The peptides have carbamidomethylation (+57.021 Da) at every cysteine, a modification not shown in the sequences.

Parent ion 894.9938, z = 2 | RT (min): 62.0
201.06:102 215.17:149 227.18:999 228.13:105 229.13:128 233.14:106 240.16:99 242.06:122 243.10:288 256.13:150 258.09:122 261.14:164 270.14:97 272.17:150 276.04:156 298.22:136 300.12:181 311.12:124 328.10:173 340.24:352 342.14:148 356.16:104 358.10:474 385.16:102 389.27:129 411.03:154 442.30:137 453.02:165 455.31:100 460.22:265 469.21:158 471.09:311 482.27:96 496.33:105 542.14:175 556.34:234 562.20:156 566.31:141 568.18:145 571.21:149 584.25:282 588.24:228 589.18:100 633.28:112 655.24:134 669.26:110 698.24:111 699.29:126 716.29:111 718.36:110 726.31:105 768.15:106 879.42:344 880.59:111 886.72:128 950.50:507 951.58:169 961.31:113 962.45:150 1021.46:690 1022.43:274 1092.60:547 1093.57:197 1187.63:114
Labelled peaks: y2 (276.04), y3 (389.27), y4 (460.22), y5 (588.24), y6 (716.29), y7 (879.42), y8 (950.50), y9 (1021.46), y10 (1092.60), b2 (227.18), b3 (340.24), b4 (469.21), b5 (584.25), y2-H2O (258.09), y6-NH3 (699.29), y11-H2O (1187.63), b5-H2O (566.31), a5 (556.34), y5 isotope (589.18), y7 isotope (880.59), y8 isotope (951.58), y9 isotope (1022.43), y10 isotope (1093.57)
First choice: ILLEDLAAAYQQALEK
ID confidence: very high
Also possible: none found
Modified residues: none | Calculated monoisotopic mass: 1787.9669 Da | Error: +3.4 ppm | Explained intensity: 52% | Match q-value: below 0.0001 | Taxon: Bacillus subtilis | Order not shown by the fragments: E15-K16

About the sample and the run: The material is from Bacillus subtilis subsp. subtilis NCIB 3610 = ATCC 6051 = DSM 10. Recorded for this sample: strain: NCIB 3610; material: pellicle biofilm cells; time: 28 h. Digestion enzyme: trypsin. The method of fragmentation was HCD. Fragments were measured at unit resolution, so match them within 0.5 m/z.